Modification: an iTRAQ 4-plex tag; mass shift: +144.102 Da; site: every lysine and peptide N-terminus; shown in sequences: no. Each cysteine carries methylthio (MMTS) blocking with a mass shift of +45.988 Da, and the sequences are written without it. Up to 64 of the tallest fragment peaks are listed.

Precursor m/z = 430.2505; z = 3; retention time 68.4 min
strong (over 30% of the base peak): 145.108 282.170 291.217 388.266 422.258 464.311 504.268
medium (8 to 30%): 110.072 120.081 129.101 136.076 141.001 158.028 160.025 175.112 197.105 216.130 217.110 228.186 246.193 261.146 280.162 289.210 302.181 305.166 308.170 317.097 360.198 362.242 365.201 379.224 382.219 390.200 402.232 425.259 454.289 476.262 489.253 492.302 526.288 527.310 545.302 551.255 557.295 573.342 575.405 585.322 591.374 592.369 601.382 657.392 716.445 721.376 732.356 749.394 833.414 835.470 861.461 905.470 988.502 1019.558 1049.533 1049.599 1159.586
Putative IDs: {"HPIVLYMK": "90%"}
PTMs: only the fixed ones | Theoretical neutral mass: 1287.7617 Da | Error: -24.8 ppm | Explained intensity: 32% | Cleavages seen: 6 of 7 | Protein: Glutaredoxin (grxD, A0A2W1KNS4) | Location: 15-22 | Observed mass: 1287.730 Da
Ion assignments:
mz,ion
291.22,y(1)
422.26,y(2)
585.32,y(3)
282.17,b(1)
379.22,b(2)
591.37,b(4)
425.26,b(6)-H2O 2+
464.31,a(3)
110.07,immonium H
136.08,immonium Y
145.11,whole tag

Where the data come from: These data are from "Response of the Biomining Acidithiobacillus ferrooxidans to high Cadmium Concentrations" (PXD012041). The sample is from Acidithiobacillus ferrooxidans ATCC 53993. Sample details: strain: ATCC 53993; material: cells; itraq mix: control (114), adapted to 100 mM CdSO4 (115), 60 min shock in 75 mM CdSO4 (116). Cleaved with trypsin. Spectrometer: TripleTOF 5600.